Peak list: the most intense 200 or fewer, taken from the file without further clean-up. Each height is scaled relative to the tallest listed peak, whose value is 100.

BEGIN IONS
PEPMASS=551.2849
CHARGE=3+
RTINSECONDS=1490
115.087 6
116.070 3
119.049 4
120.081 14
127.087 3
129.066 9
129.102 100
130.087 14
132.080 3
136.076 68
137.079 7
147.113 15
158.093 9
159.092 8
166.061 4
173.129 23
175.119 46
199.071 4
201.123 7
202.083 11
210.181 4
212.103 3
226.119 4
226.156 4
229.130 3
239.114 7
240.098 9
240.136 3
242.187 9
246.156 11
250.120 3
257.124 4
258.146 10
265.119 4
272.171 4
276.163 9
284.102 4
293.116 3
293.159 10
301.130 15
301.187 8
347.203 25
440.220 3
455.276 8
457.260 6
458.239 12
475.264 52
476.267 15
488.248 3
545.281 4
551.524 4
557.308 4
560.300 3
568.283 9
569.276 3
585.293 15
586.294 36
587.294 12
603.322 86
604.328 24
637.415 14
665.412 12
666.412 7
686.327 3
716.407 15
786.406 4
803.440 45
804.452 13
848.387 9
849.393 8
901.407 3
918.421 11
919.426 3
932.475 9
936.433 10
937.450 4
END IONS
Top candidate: LKNSNYESIQQTAR
Est. probability: 98%
Competing matches: none in contention
Modifications: none
Theoretical neutral mass: 1650.8325 Da
Error: +0.2 ppm
Cleavages seen: 10 of 13
Measured neutral mass: 1650.833 Da
Residues the ladder does not order: L1-K2, N3-N5
Peak identities: 136.08 imm. Y | 137.08 imm. Y 13C | 158.09 y1-NH3 | 173.13 int. SI-CO | 175.12 y1 | 201.12 int. SI | 202.08 int. NS | 229.13 y2-NH3 | 242.19 b2 | 246.16 y2 | 257.12 int. QQ | 293.16 y5-H2O^2+ | 347.20 y3 | 458.24 y4-NH3 | 475.26 y4 | 476.27 y4 13C | 545.28 precursor-H2O^3+ | 557.31 b5 | 586.29 y5-NH3 | 587.29 y5-NH3 13C | 603.32 y5 | 604.33 y5 13C | 716.41 y6 | 786.41 y7-NH3 | 803.44 y7 | 918.42 b8-H2O | 919.43 b8-H2O 13C | 932.48 y8 | 936.43 b8

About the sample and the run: Digestion was done with trypsin. Spectrometer: Q Exactive.